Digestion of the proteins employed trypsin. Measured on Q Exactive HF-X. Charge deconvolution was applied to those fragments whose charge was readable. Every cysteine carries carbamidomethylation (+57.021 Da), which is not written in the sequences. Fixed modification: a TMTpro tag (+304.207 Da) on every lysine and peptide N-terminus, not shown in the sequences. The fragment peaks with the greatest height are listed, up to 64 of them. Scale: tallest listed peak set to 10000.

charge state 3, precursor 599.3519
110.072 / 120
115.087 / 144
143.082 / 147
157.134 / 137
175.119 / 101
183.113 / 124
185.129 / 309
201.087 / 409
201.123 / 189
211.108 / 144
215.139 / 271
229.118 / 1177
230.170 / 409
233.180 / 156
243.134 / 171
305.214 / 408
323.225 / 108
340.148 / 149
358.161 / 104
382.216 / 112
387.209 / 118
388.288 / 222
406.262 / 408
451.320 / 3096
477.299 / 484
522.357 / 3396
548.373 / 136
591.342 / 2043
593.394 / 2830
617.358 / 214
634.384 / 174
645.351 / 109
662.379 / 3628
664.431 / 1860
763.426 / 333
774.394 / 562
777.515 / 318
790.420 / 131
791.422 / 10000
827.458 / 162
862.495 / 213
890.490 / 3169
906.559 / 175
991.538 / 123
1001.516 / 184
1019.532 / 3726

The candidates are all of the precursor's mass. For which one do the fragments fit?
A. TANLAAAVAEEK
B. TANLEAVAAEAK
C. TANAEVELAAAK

C

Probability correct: 99%
Ions assigned: 115.087 -> internal AA-CO, 143.082 -> internal AA, 157.134 -> internal LA-CO, 185.129 -> internal LA, 201.087 -> internal AE, 201.123 -> internal EV-CO, 211.108 -> internal EV-H2O, 215.139 -> internal EL-CO, 229.118 -> internal EV, 243.134 -> internal EL, 305.214 -> tag ion, 340.148 -> internal EVE-H2O, 358.161 -> internal EVE, 406.262 -> b1, 451.320 -> y1, 477.299 -> b2, 522.357 -> y2, 591.342 -> b3, 593.394 -> y3, 634.384 -> a4, 645.351 -> b4-NH3, 662.379 -> b4, 664.431 -> y4, 763.426 -> a5, 774.394 -> b5-NH3, 777.515 -> y5, 791.422 -> b5, 862.495 -> a6, 890.490 -> b6, 906.559 -> y6, 991.538 -> a7, 1001.516 -> b7-H2O, 1019.532 -> b7